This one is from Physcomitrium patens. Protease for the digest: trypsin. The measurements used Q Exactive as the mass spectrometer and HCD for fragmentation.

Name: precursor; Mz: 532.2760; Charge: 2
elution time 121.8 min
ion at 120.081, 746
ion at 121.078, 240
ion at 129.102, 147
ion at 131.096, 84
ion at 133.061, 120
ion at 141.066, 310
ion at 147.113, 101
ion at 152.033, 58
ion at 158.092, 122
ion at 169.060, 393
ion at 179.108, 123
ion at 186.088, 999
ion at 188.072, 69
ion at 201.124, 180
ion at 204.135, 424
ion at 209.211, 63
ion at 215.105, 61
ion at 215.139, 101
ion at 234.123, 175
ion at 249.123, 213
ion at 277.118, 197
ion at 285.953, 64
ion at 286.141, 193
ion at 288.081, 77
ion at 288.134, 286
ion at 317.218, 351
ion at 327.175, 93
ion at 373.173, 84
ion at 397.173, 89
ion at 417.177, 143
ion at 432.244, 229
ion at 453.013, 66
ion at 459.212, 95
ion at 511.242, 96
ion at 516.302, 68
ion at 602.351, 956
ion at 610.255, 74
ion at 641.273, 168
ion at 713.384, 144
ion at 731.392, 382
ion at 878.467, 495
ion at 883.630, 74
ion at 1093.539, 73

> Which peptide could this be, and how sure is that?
{"ANFEGLDLGK": 0.99}

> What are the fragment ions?
120.081 imm F
129.102 y1-H2O
147.113 y1
158.092 a2
169.060 b2-NH3
186.088 b2
204.135 y2
249.123 FE-CO internal
277.118 FE internal
286.141 GLD internal
317.218 y3
432.244 y4
602.351 y6
713.384 y7-H2O
731.392 y7
878.467 y8

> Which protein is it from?
(S)-2-hydroxy-acid oxidase (LOC112275230, A9RJ44), residues 184 to 193 (other genes whose proteins hold it: 1).

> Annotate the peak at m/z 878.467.
Peak m/z 878.467 -> y8: the last 8 residues (FEGLDLGK), charge 1+.

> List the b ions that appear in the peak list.
b2.

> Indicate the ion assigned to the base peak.
The peak at m/z 186.088 is b2: the first 2 residues (AN), charge 1+.